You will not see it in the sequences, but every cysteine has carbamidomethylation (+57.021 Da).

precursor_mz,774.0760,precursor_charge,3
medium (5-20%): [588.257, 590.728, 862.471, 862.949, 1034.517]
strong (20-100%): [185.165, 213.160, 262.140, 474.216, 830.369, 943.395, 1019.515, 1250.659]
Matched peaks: {"a2": 185.165, "b2": 213.160, "y2": 262.140, "y4": 474.216, "y5": 588.257, "y8": 830.369}
Candidate: VIAPTDPDRVVTIIGNANPDDK, probability 60%
Precursor neutral mass: 2319.206 Da

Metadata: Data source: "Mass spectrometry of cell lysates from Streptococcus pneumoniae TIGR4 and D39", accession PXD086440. The study covers Streptococcus pneumoniae TIGR4 and Streptococcus pneumoniae D39. The sample: strain: TIGR4; genotype: wild type; material: cell lysate; extract: size-exclusion fractions 4-5, >10 kDa, SDS-PAGE band. Proteins were proteolysed with trypsin. Acquisition was done on Q Exactive HF.